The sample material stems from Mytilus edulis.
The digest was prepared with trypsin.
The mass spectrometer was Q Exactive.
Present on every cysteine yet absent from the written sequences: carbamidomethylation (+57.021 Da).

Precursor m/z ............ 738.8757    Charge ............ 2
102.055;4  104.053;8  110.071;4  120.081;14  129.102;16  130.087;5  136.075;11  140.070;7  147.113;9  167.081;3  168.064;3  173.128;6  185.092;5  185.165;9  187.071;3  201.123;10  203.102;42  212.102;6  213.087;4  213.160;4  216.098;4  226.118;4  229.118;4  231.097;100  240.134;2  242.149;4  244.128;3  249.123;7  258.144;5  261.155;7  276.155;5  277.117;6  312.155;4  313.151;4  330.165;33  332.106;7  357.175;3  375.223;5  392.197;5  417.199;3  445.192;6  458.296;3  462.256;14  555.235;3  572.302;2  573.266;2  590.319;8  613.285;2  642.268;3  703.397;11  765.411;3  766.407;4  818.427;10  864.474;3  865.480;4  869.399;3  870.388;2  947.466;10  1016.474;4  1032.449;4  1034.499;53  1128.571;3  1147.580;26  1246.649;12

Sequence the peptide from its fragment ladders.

The neutral mass of the precursor (m/z 738.8757, 2+) is 1475.737 Da.

y series, C-terminal end first, starting from the mass of water plus a proton (19.018):
y1 147.113: +128.095 = K
y2 276.155: +129.042 = E
y3 375.223: +99.068 = V
y4 462.256: +87.033 = S
y5 590.319: +128.063 = Q
y6 703.397: +113.078 = L/I
y7 818.427: +115.030 = D
y8 947.466: +129.039 = E
y9 1034.499: +87.033 = S
y10 1147.580: +113.081 = L/I
y11 1246.649: +99.069 = V
Between the last y ion and the whole peptide (MH+): 230.10 = perhaps E + T, or M + V (order unknown)

b ions in order from the N-terminus, measured from a proton (1.007):
b2 231.097: +230.090 = perhaps E + T, or M + V (order unknown)
b3 330.165: +99.068 = V

These steps get as far as <230.090>VLSEDLQSVEK, leaving the gaps open. L stands for leucine or isoleucine, which have the same mass.

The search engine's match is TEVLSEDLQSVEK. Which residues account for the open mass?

Gap 230.090 -> TE (230.090)
Peptide mass: 1475.736 Da (calculated).

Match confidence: very high
Peak annotations:
* 231.097 = b2
* 1034.499 = y9
* 203.102 = a2
* 330.165 = b3
* 1147.580 = y10
* 129.102 = y1-18
* 462.256 = y4
* 1246.649 = y11
* 703.397 = y6
* 818.427 = y7
* 201.123 = int LS
* 947.466 = y8
* 147.113 = y1
* 185.165 = int VL-28
* 590.319 = y5
* 332.106 = int SED
* 173.128 = int LS-28
* 445.192 = int LSED
* 130.087 = y1-17
* 258.144 = y2-18
* 375.223 = y3
* 276.155 = y2
* 102.055 = E immonium
* 229.118 = int EV
* 312.155 = b3-18
* 242.149 = int LQ
* 213.160 = int VL
* 213.087 = b2-18
* 216.098 = int QS
* 357.175 = int DLQ
* 572.302 = y5-18